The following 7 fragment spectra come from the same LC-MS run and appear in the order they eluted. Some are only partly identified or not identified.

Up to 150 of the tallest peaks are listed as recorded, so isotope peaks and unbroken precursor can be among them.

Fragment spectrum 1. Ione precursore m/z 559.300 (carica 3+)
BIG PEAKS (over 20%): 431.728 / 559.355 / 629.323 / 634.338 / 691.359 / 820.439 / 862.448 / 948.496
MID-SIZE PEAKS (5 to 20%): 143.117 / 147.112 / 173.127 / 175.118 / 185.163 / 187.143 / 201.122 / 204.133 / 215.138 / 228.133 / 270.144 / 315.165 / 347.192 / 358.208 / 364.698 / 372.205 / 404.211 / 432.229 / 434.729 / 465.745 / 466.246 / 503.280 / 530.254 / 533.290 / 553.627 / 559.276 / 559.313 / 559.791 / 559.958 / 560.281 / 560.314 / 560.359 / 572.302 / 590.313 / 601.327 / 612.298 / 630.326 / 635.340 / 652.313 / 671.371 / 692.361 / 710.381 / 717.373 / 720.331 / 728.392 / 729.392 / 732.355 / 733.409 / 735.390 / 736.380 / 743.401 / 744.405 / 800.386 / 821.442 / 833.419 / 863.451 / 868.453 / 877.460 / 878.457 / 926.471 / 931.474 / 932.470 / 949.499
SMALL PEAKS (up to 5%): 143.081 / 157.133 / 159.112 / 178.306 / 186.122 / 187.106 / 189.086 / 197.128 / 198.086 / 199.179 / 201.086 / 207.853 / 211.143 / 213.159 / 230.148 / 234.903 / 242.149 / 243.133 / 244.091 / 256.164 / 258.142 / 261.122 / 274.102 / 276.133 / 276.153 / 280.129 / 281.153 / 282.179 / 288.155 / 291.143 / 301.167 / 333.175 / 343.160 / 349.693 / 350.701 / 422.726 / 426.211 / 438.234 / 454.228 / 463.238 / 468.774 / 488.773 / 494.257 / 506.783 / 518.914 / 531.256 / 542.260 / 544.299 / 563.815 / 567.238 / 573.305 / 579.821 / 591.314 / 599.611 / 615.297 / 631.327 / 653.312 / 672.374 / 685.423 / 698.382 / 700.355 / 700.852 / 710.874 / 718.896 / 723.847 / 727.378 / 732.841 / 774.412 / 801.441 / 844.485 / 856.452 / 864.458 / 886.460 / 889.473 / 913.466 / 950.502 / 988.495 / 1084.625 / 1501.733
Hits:
* TKE[+57.0215]NVVQSVTSVAEK | speculative, 35%
* [+57.0215]-TKENVVQSVTSVAEK | speculative, 25%
* TK[+57.0215]ENVVQSVTSVAEK | speculative, 15%
Annotation for the first candidate: 147.112 [y1]; 276.153 [y2]; 347.192 [y3]; 533.290 [y5]; 634.338 [y6]; 733.409 [y7]; 820.439 [y8]; 948.496 [y9]; 230.148 [b2]; 530.254 [b4]; 629.323 [b5]; 315.165 [b5(2+)]; 728.392 [b6]; 364.698 [b6(2+)]; 856.452 [b7]; 572.302 [b10(2+)]; 258.142 [y2-H2O]; 931.474 [y9-NH3]; 465.745 [y9-H2O(2+)]; 612.298 [b5-NH3]; 710.381 [b6-H2O]; 463.238 [b8-H2O(2+)]; 601.327 [a5]; 553.627 [precursor-NH3(3+)]; 270.144 [int. SVT-H2O]; 288.155 [int. SVT]; 466.246 [y9-H2O(2+) M+1]; 531.256 [b4 M+1]; 630.326 [b5 M+1]; 631.327 [b5 M+2]; 635.340 [y6 M+1]; 729.392 [b6 M+1]; 821.442 [y8 M+1]; 932.470 [y9-NH3 M+1]; 949.499 [y9 M+1]; 950.502 [y9 M+2]

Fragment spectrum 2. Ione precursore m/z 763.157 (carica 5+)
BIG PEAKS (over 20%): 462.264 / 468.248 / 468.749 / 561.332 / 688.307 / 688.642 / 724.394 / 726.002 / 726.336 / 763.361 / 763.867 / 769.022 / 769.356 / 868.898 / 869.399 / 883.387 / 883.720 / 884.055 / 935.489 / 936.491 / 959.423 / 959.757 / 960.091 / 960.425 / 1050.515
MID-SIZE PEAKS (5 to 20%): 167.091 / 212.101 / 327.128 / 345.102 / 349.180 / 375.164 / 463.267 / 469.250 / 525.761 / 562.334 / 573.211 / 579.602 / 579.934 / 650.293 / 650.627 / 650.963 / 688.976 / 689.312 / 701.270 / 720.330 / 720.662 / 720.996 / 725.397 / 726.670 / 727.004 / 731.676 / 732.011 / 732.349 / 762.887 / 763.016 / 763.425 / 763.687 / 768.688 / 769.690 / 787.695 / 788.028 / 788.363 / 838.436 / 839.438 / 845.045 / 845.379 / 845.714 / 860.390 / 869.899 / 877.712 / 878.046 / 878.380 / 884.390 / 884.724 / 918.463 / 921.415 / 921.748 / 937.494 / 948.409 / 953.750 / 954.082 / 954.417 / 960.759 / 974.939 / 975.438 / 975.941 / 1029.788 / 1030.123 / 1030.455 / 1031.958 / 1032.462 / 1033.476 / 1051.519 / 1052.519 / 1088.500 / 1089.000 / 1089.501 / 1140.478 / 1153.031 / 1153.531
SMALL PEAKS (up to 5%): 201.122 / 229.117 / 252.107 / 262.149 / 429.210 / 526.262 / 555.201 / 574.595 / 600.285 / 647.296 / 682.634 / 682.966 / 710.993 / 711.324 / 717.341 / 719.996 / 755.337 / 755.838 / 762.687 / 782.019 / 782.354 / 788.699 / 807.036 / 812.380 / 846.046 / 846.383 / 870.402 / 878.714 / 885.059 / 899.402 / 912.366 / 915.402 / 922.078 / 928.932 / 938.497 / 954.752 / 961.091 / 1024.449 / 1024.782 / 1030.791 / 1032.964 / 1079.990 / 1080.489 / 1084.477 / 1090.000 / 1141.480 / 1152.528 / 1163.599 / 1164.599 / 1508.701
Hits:
* HGGYK[+58.0055]PSDEHKTDLNPDNLQGGDDLDPNYVLSSR | speculative, 30%
* HGGYKPSDEHK[+58.0055]TDLNPDNLQGGDDLDPNYVLSSR | speculative, 5%
Annotation for the first candidate: 262.149 [y2]; 349.180 [y3]; 462.264 [y4]; 561.332 [y5]; 724.394 [y6]; 838.436 [y7]; 935.489 [y8]; 468.248 [y8(2+)]; 1050.515 [y9]; 525.761 [y9(2+)]; 1163.599 [y10]; 252.107 [b3]; 812.380 [b14(2+)]; 579.934 [b15(3+)]; 975.438 [b17(2+)]; 1153.031 [b20(2+)]; 769.022 [b20(3+)]; 807.036 [b22(3+)]; 921.415 [b25(3+)]; 959.757 [b26(3+)]; 1084.477 [b29(3+)]; 918.463 [y8-NH3]; 860.390 [b15-H2O(2+)]; 167.091 [a2]; 201.122 [int. LS]; 212.101 [int. NP]; 229.117 [int. DL]; 327.128 [int. NPD]; 345.102 [int. GGDD]; 375.164 [int. PNY]; 463.267 [y4 M+1]; 468.749 [y8(2+) M+1]; 469.250 [y8(2+) M+2]; 526.262 [y9(2+) M+1]; 562.334 [y5 M+1]; 725.397 [y6 M+1]; 769.356 [b20(3+) M+1]; 769.690 [b20(3+) M+2]; 839.438 [y7 M+1]; 921.748 [b25(3+) M+1]; 922.078 [b25(3+) M+2]; 936.491 [y8 M+1]; 937.494 [y8 M+2]; 938.497 [y8 M+3]; 960.091 [b26(3+) M+1]; 960.425 [b26(3+) M+2]; 960.759 [b26(3+) M+3]; 975.941 [b17(2+) M+1]; 1051.519 [y9 M+1]; 1052.519 [y9 M+2]; 1153.531 [b20(2+) M+1]; 1164.599 [y10 M+1]

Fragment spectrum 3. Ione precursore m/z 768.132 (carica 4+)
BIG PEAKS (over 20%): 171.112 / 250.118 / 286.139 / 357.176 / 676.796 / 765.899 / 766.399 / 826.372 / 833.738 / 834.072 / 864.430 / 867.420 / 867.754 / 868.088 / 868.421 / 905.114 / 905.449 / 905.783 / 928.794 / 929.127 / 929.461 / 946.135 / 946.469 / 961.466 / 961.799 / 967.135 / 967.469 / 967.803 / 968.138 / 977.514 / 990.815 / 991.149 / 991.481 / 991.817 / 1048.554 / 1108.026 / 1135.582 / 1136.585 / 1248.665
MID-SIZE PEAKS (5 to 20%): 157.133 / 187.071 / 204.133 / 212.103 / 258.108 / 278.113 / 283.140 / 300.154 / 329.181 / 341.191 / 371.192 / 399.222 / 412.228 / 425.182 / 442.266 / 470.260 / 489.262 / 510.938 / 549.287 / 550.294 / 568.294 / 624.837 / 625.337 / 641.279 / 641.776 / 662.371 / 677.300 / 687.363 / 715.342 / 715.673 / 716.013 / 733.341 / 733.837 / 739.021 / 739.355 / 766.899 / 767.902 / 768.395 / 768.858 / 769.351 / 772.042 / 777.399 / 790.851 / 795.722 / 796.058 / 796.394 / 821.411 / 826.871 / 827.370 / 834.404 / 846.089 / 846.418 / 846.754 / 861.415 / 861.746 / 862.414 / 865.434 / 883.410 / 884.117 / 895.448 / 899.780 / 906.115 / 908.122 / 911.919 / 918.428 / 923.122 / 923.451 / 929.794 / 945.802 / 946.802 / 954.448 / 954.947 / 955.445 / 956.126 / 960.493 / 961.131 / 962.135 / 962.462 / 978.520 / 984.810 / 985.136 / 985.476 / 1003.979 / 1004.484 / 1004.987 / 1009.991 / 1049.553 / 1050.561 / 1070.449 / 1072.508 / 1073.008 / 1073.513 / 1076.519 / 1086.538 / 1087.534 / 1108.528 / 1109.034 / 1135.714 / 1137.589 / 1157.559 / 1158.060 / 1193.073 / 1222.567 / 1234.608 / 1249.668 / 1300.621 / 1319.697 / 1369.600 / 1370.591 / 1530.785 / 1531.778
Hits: unknown

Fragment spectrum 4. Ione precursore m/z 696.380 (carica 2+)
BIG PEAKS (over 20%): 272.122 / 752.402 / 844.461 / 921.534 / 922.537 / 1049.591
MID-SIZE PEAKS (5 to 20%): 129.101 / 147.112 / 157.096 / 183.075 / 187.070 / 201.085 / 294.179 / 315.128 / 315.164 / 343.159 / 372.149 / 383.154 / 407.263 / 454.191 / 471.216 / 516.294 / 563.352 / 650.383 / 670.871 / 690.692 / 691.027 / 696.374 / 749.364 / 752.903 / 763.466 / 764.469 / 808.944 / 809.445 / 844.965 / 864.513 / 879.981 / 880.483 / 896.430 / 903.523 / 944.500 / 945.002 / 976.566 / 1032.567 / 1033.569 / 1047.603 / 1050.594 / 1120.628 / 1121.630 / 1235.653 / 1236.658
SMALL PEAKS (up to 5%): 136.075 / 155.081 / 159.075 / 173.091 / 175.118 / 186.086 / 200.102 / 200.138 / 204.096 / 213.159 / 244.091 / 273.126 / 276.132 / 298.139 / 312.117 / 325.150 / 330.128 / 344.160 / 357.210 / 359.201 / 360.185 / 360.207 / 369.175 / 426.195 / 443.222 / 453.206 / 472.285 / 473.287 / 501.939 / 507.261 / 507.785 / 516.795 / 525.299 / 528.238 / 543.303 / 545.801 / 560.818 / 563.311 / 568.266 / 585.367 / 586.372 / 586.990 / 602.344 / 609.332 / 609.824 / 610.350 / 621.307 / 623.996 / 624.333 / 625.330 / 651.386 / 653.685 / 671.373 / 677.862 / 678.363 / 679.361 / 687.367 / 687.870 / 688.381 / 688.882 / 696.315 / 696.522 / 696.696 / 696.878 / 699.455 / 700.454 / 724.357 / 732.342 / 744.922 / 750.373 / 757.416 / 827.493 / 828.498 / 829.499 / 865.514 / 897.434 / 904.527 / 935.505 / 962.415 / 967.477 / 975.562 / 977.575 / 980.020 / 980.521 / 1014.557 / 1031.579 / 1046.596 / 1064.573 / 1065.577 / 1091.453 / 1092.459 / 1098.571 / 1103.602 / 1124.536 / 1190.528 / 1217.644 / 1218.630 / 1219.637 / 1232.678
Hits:
* GVDAQGTLSK[+27.9949]IFK | good, 90%
PTMs: formylation on K10 | Calculated mass: 1390.7456 Da | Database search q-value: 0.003 | Protein: Myelin basic protein (MBP, P02686) | Protein's organism: Homo sapiens
Annotation: 147.112 [y1]; 294.179 [y2]; 407.263 [y3]; 563.352 [y4]; 650.383 [y5]; 763.466 [y6]; 864.513 [y7]; 921.534 [y8]; 1049.591 [y9]; 525.299 [y9(2+)]; 1120.628 [y10]; 560.818 [y10(2+)]; 1235.653 [y11]; 157.096 [b2]; 272.122 [b3]; 343.159 [b4]; 471.216 [b5]; 528.238 [b6]; 1098.571 [b11]; 903.523 [y8-H2O]; 1031.579 [y9-H2O]; 1032.567 [y9-NH3]; 516.294 [y9-H2O(2+)]; 1103.602 [y10-NH3]; 1217.644 [y11-H2O]; 1218.630 [y11-NH3]; 609.332 [y11-H2O(2+)]; 609.824 [y11-NH3(2+)]; 325.150 [b4-H2O]; 453.206 [b5-H2O]; 454.191 [b5-NH3]; 724.357 [b8-H2O]; 967.477 [b10-H2O]; 129.101 [a2]; 315.164 [a4]; 443.222 [a5]; 687.367 [precursor-H2O(2+)]; 696.374 [precursor(2+)]; 159.075 [int. GT]; 186.086 [int. QG]; 187.070 [int. DA]; 200.102 [int. AQ]; 315.128 [int. DAQ]; 357.210 [int. LSK[+27.9949]]; 372.149 [int. DAQG]; 273.126 [b3 M+1]; 344.160 [b4 M+1]; 516.795 [y9-H2O(2+) M+1]; 651.386 [y5 M+1]; 687.870 [precursor-H2O(2+) M+1]; 696.878 [precursor(2+) M+1]; 764.469 [y6 M+1]; 865.514 [y7 M+1]; 904.527 [y8-H2O M+1]; 922.537 [y8 M+1]; 1033.569 [y9-NH3 M+1]; 1050.594 [y9 M+1]; 1121.630 [y10 M+1]; 1219.637 [y11-NH3 M+1]; 1236.658 [y11 M+1]

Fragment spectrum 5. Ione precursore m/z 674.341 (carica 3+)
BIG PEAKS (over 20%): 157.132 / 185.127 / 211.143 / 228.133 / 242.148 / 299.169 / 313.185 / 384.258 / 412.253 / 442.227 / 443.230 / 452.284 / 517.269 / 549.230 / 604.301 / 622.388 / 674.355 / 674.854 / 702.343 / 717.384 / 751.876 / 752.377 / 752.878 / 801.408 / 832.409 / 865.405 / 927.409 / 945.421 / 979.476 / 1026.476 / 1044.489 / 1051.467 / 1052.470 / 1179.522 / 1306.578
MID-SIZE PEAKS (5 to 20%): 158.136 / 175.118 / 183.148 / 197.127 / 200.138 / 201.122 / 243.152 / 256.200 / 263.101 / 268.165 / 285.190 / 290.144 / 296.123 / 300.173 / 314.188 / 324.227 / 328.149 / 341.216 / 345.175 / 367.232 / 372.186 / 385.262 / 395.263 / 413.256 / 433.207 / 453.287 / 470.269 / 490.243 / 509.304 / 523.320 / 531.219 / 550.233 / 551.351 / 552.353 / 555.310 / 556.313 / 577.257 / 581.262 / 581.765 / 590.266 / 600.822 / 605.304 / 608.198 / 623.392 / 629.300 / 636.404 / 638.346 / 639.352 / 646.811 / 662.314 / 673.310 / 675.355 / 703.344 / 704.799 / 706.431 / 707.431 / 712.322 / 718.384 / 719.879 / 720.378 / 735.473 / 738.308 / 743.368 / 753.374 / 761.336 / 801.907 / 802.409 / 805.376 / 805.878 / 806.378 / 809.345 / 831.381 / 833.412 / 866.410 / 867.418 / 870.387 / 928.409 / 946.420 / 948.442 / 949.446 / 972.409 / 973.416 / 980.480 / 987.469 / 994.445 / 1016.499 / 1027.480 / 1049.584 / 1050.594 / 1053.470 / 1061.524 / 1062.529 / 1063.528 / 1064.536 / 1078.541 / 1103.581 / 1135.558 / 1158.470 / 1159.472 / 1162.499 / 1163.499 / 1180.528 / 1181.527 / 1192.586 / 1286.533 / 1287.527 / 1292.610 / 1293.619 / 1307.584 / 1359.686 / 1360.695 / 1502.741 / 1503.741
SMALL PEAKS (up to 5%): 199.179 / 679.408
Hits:
* AIGAVPLIQGEYM[+15.9949]IP[+15.9949]C[+57.0215]EK | fair, 70%
Annotation: 549.230 [y4]; 662.314 [y5]; 809.345 [y6]; 972.409 [y7]; 1158.470 [y9]; 1286.533 [y10]; 805.376 [y13(2+)]; 185.127 [b2]; 242.148 [b3]; 313.185 [b4]; 412.253 [b5]; 509.304 [b6]; 622.388 [b7]; 735.473 [b8]; 1049.584 [b11]; 1359.686 [b13]; 531.219 [y4-H2O]; 157.132 [a2]; 285.190 [a4]; 384.258 [a5]; 228.133 [int. GAV]; 268.165 [int. AVP]; 299.169 [int. IQG]; 324.227 [int. PLI]; 341.216 [int. IGAV]; 452.284 [int. PLIQ]; 638.346 [int. PLIQGE]; 158.136 [a2 M+1]; 243.152 [b3 M+1]; 300.173 [int. IQG M+1]; 314.188 [b4 M+1]; 385.262 [a5 M+1]; 413.256 [b5 M+1]; 453.287 [int. PLIQ M+1]; 550.233 [y4 M+1]; 623.392 [b7 M+1]; 639.352 [int. PLIQGE M+1]; 805.878 [y13(2+) M+1]; 806.378 [y13(2+) M+2]; 973.416 [y7 M+1]; 1050.594 [b11 M+1]; 1159.472 [y9 M+1]; 1287.527 [y10 M+1]; 1360.695 [b13 M+1]

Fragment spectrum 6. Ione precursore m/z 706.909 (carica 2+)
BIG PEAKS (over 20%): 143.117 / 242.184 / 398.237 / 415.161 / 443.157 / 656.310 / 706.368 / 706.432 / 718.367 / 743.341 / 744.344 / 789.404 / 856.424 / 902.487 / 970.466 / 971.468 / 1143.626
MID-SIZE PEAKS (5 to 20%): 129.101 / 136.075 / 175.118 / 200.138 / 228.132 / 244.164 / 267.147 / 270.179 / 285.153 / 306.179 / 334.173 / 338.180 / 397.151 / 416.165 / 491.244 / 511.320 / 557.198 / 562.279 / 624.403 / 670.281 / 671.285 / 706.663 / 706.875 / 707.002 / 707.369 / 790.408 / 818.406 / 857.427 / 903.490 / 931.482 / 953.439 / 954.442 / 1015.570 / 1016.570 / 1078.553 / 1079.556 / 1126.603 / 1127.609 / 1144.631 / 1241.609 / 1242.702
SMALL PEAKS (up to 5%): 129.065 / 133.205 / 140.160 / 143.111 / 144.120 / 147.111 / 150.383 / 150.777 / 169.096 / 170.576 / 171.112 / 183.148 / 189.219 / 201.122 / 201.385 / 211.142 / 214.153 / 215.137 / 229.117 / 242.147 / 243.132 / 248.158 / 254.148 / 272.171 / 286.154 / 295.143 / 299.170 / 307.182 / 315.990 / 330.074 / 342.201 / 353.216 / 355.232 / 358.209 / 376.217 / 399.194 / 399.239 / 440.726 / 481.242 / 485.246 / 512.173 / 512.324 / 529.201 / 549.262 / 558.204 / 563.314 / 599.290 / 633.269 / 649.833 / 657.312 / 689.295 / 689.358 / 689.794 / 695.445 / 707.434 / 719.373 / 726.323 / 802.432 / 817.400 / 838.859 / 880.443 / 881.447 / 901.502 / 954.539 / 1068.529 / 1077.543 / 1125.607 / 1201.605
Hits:
* [+57.0215]-IVQLLAGVADQTK | good, 85%
PTMs: carbamidomethylation on the N-terminus | Calculated mass: 1411.8035 Da | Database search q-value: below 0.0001 | Protein: Electrogenic aspartate/glutamate antiporter SLC25A12, mitochondrial (SLC25A12, O75746) | Protein's organism: Homo sapiens
Annotation: 147.111 [y1]; 248.158 [y2]; 376.217 [y3]; 491.244 [y4]; 562.279 [y5]; 718.367 [y7]; 789.404 [y8]; 902.487 [y9]; 1015.570 [y10]; 1143.626 [y11]; 1242.702 [y12]; 171.112 [b1]; 270.179 [b2]; 398.237 [b3]; 511.320 [b4]; 624.403 [b5]; 695.445 [b6]; 129.101 [y1-H2O]; 358.209 [y3-H2O]; 1126.603 [y11-NH3]; 563.314 [y11-H2O(2+)]; 143.117 [a1]; 242.184 [a2]; 228.132 [int. AGV]; 242.147 [int. LAG]; 299.170 [int. AGVA]; 355.232 [int. QLL]; 144.120 [a1 M+1]; 399.239 [b3 M+1]; 512.324 [b4 M+1]; 719.373 [y7 M+1]; 790.408 [y8 M+1]; 903.490 [y9 M+1]; 1016.570 [y10 M+1]; 1127.609 [y11-NH3 M+1]; 1144.631 [y11 M+1]

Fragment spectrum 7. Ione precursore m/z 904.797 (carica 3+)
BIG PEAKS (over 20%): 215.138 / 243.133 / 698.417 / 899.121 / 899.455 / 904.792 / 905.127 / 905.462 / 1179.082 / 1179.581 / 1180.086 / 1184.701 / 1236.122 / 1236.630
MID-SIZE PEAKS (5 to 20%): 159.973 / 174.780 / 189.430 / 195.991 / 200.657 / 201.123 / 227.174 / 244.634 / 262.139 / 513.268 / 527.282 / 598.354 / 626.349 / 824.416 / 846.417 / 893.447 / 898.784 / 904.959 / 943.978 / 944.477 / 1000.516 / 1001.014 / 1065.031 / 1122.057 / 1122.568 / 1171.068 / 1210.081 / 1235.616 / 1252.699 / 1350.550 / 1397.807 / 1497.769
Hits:
* ELINNELSH[+57.0215]FLEEIKEQEVVDK | speculative, 15%
* ELINNELSHFLEEIK[+57.0215]EQEVVDK | speculative, 10%
* ELINNELSHFLEE[+57.0215]IKEQEVVDK | speculative, 5%
* ELINNELSHFLE[+57.0215]EIKEQEVVDK | speculative, 5%
Annotation for the first candidate: 262.139 [y2]; 846.417 [y7]; 943.978 [y15(2+)]; 1000.516 [y16(2+)]; 1065.031 [y17(2+)]; 1122.057 [y18(2+)]; 1179.082 [y19(2+)]; 1235.616 [y20(2+)]; 243.133 [b2]; 215.138 [a2]; 898.784 [precursor-H2O(3+)]; 899.121 [precursor-NH3(3+)]; 904.792 [precursor(3+)]; 899.455 [precursor-NH3(3+) M+1]; 905.127 [precursor(3+) M+1]; 905.462 [precursor(3+) M+2]; 944.477 [y15(2+) M+1]; 1001.014 [y16(2+) M+1]; 1122.568 [y18(2+) M+1]; 1179.581 [y19(2+) M+1]; 1180.086 [y19(2+) M+2]; 1236.122 [y20(2+) M+1]; 1236.630 [y20(2+) M+2]

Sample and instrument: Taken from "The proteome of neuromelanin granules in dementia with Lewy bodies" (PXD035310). Biological source: Homo sapiens. Cleavage enzyme: trypsin. Run on Orbitrap Fusion Lumos, fragmented with HCD.